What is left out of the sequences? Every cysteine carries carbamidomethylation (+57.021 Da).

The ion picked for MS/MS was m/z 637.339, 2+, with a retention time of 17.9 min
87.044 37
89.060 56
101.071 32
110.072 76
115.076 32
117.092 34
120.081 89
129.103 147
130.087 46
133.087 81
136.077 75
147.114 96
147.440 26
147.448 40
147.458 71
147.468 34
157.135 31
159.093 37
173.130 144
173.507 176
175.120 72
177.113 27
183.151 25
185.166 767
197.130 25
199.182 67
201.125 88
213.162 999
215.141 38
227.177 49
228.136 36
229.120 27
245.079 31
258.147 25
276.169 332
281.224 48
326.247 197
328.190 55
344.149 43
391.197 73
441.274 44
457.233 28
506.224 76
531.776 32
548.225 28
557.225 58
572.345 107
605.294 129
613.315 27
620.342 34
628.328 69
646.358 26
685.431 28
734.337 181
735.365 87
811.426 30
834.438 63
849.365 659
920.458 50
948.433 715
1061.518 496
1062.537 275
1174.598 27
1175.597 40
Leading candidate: VLIVDEVDDTR
How sure: high, 99%
Alternative assignments: none
Modifications: none
Formula: C54H92N14O21
Share of listed intensity explained: 68%
Ions assigned:
| m/z | ion |
|---|---|
| 175.120 | y1 |
| 185.166 | a2 |
| 199.182 | int LI-CO |
| 201.125 | int EV-CO |
| 213.162 | b2 |
| 227.177 | int LI |
| 229.120 | int EV |
| 245.079 | int DE |
| 276.169 | y2 |
| 326.247 | b3 |
| 328.190 | int IVD |
| 344.149 | int VDE |
| 391.197 | y3 |
| 441.274 | int LIVD |
| 457.233 | int IVDE |
| 506.224 | y4 |
| 605.294 | y5 |
| 734.337 | y6 |
| 849.365 | y7 |
| 948.433 | y8 |
| 1061.518 | y9 |
| 1174.598 | y10 |
| 1175.597 | y10 iso1 |

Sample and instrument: The material is from Saccharomyces cerevisiae. The sample: method: nano C18 LC, Orbitrap Fusion DDA, label-free. Enzyme: trypsin. Peptides were fragmented with HCD.